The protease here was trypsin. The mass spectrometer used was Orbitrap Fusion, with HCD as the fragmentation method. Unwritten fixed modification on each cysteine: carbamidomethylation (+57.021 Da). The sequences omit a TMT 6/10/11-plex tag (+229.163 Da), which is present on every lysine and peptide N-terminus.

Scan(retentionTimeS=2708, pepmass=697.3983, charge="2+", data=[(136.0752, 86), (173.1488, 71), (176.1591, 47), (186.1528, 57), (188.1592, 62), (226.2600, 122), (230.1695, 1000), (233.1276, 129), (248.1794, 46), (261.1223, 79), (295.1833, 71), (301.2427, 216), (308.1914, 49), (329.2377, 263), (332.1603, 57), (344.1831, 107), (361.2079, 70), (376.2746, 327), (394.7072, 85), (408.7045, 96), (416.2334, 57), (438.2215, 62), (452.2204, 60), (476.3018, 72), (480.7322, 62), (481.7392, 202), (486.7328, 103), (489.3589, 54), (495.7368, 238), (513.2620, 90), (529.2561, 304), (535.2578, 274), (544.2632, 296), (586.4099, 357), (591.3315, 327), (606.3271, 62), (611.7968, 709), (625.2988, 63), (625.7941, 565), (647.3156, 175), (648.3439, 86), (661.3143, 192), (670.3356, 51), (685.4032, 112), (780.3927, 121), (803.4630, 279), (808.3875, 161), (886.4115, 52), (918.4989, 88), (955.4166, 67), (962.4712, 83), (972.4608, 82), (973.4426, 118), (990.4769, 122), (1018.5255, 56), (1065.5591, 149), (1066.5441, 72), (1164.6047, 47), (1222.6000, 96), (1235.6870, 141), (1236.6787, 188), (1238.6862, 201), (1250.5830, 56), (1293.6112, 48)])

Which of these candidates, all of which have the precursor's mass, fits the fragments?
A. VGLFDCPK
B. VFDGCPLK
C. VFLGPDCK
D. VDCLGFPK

B.

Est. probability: 99%
Explained peaks: 230.17 = cleaved tag, 301.24 = a_1, 329.24 = b_1, 376.27 = y_1, 476.30 = b_2, 489.36 = y_2, 586.41 = y_3, 591.33 = b_3, 780.39 = a_5, 803.46 = y_5, 808.39 = b_5, 918.50 = y_6, 1018.53 = b_7, 1065.56 = y_7